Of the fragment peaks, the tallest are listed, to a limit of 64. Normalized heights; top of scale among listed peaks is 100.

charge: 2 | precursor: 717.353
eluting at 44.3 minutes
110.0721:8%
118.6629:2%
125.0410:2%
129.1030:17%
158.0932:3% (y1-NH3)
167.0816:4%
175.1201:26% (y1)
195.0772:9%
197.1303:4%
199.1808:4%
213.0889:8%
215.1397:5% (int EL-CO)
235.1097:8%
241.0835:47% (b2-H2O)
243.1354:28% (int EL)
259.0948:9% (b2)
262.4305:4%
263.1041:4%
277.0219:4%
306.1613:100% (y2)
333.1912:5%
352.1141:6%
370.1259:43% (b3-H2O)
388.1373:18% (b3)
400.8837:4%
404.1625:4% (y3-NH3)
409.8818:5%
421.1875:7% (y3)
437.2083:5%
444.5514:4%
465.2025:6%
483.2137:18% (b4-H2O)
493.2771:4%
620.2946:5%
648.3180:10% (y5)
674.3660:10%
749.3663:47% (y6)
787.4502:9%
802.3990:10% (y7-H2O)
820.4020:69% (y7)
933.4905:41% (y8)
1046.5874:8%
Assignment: EEELLATQVDMR
Assignment confidence: 99%
Modifications: none; Molecular formula: C59H100N16O23S; Intensity explained: 76%; Observed mass: 1432.691 Da

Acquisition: Organism of origin: Homo sapiens. The fragments were produced by HCD.